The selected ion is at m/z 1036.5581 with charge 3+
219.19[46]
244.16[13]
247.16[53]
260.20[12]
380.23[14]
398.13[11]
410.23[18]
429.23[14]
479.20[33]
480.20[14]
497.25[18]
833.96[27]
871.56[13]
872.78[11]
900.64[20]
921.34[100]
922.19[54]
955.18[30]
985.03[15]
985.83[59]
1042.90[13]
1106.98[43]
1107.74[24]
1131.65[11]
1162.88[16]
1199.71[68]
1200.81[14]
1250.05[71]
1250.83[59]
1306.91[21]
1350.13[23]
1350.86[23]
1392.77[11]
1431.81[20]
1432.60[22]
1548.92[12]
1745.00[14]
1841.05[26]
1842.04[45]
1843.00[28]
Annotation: 219.19: a2, 247.16: b2, 260.20: y2, 410.23: b3, 429.23: y3-NH3, 479.20: b4-H2O, 480.20: b4-H2O iso1, 497.25: b4, 871.56: y7-H2O or y24 3+, 921.34: y16 2+, 985.03: y17 2+, 1042.90: y18 2+, 1106.98: y20 2+, 1131.65: y9, 1250.05: y23 2+, 1350.13: y25 2+, 1841.05: y16
Suggested sequence: VFYSITGQGADKPPVGVFIIERETGWLK
Estimated probability: 0.90
Competing matches: none in contention
Mods: none
Share of listed intensity explained: 46%
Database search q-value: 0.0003
Protein match: Cadherin-1 (Cdh1, P09803)
Measured neutral mass: 3106.652 Da
Residues whose order the peaks leave open: V1-F2, T6-Q8, G9-A10, P13-I19, I20-W26, L27-K28

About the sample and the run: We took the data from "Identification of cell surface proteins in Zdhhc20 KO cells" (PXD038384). Material from Mus musculus was analysed. The sample: material: pancreatic cancer cells; genotype: wild type (parental); extract: cell surface biotinylation enrichment. Proteins were proteolysed with trypsin. Instrument used: Orbitrap Fusion Lumos. Fragmentation used: HCD. Fragment m/z values are accurate only to about 0.5.